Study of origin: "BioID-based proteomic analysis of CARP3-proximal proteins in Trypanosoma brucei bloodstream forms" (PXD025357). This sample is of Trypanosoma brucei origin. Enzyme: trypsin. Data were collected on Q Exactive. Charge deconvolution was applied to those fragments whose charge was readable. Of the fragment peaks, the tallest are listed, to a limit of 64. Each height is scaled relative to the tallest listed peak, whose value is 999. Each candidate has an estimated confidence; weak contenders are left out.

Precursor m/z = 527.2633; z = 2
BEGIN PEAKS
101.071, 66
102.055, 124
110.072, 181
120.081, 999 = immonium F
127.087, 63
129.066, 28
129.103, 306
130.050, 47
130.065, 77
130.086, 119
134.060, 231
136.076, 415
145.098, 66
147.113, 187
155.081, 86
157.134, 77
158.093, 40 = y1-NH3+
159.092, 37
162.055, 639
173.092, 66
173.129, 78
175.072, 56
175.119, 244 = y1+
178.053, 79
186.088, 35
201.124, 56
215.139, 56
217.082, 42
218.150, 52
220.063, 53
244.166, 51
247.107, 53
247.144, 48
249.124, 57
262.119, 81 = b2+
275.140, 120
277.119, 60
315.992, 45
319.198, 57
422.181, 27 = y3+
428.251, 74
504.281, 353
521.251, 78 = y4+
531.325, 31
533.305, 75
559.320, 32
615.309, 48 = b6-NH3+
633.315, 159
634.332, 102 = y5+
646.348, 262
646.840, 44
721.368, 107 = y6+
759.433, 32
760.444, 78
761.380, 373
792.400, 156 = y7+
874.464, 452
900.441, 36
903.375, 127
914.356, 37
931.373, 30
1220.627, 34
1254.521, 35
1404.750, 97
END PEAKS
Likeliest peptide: FNASIVC(cam)SR (99%)
Modified residues: carbamidomethylation on C7
Theoretical neutral mass: 1052.5073 Da
Mass error: +4.5 ppm
Explained intensity: 23%
Backbone bonds with an ion: 6 of 8
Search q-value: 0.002
Protein: Leucine-rich repeat protein (LRRP) (Tb10.61.2060, Q388E2)
Protein positions: 73-81
Organism: Trypanosoma brucei
Neutral mass: 1052.512 Da
Residues the ladder does not order: F1-N2, C7-S8